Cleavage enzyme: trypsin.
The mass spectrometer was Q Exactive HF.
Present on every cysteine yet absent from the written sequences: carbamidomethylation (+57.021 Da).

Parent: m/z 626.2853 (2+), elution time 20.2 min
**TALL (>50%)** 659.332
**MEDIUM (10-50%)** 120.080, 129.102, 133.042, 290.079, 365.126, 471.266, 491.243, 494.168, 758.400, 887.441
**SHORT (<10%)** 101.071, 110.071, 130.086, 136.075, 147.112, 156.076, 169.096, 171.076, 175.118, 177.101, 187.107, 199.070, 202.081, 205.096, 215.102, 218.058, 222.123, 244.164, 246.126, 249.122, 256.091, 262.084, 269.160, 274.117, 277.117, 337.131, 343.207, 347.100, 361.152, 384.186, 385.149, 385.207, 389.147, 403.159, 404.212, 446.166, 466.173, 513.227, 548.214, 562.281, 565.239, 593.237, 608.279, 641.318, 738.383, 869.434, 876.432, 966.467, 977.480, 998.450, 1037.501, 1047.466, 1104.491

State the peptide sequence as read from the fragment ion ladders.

The precursor at m/z 626.2853 with charge 2+ has a neutral mass of 1250.556 Da.

y series, C-terminal residue first, counted from water plus a proton (19.018):
y1 147.112: +128.094 = K
y3 404.212: +257.100 = a gap that fits A + W, or C(+57.02) + P, or E + Q (order open)
y4 491.243: +87.031 = S
y5 562.281: +71.038 = A
y6 659.332: +97.051 = P
y7 758.400: +99.068 = V
y8 887.441: +129.041 = E
y9 1047.466: +160.025 = C(+57.02)
y10 1104.491: +57.025 = G
Interval from the last y ion to the full peptide (MH+): 147.07 = F

b fragments, read from the N-terminus, starting with one proton (1.007):
b2 205.096: +204.089 = a gap that fits F + G (order open)
b3 365.126: +160.030 = C(+57.02)
b4 494.168: +129.042 = E
b5 593.237: +99.069 = V

The steps fix FGCEVPAS<257.100>K, where a mass stands for residues that they leave open.

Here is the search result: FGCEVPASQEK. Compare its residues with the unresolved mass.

257.100 Da is QE, whose residues add up to 257.101.
Total: 1250.560 Da calculated, 1250.556 Da from the precursor.

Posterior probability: 0.99
Fragment matches: {"659.332": "y6", "120.080": "imm(F)", "133.042": "imm(C(cam))", "758.400": "y7", "365.126": "b3", "290.079": "internal CE", "887.441": "y8", "129.102": "y1-H2O", "494.168": "b4", "491.243": "y4", "347.100": "internal GCE", "147.112": "y1", "389.147": "internal CEV", "1104.491": "y10", "513.227": "internal PASQE", "169.096": "internal PA", "218.058": "internal GC", "205.096": "b2", "562.281": "y5", "565.239": "a5", "641.318": "y6-H2O", "384.186": "internal PASQ", "446.166": "internal GCEV", "130.086": "y1-NH3", "177.101": "a2", "262.084": "internal CE-CO", "1047.466": "y9", "869.434": "y8-H2O", "101.071": "imm(Q)", "337.131": "a3", "466.173": "a4", "593.237": "b5", "404.212": "y3"}